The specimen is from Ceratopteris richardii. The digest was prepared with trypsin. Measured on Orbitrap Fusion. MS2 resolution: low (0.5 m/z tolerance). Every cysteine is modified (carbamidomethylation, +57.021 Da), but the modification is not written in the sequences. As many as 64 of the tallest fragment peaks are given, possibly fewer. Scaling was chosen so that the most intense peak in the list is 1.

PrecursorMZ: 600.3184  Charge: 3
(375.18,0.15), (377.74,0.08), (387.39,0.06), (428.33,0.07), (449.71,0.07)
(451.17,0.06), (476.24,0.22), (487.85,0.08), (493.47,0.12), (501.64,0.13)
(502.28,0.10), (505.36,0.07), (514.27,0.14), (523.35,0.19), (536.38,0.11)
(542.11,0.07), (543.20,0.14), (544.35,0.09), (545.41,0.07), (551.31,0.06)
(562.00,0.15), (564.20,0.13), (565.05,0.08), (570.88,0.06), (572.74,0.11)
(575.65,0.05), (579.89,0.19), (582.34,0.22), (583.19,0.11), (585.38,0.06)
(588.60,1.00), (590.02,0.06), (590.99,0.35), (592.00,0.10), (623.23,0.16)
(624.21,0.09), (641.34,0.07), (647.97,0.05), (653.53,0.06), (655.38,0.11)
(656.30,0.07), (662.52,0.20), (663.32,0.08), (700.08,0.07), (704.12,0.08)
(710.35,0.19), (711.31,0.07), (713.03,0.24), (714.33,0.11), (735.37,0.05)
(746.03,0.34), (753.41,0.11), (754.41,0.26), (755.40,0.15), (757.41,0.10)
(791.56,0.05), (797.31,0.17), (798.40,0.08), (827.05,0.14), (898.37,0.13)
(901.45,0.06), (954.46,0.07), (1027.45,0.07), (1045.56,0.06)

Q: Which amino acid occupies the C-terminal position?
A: Lysine, i.e. K.

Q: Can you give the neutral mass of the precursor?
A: 1797.933 Da, found by subtracting 1.00728 from the m/z and multiplying the difference by 3.

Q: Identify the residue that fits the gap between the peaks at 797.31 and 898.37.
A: They sit 101.06 apart, and that matches threonine (T) (residue mass 101.05).

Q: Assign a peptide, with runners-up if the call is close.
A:
* AKNDILVFTSSFTPMK	near certain

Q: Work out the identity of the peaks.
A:
y3+	375.18
b7++	377.74
y8++	449.71
b8++	451.17
y4+	476.24
b9++	502.28
a5+ or y9-H2O++	514.27
y9++	523.35
b10-H2O++	536.38
y10++	572.74
b11-H2O++	579.89
b11++	588.60
y5+	623.23
b6+	655.38
b12++	662.52
y6+	710.35
y6+ 13C	711.31
b13++	713.03
b7+	754.41
b7+ 13C	755.40
y7+	797.31
y7+ 13C	798.40
b15++	827.05
y8+	898.37
b8+	901.45
y9-H2O+	1027.45
y9+	1045.56

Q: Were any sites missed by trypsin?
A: 1 skipped, after K2.

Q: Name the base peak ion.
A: m/z 588.60: b11++, the first 11 residues (AKNDILVFTSS), charge 2+.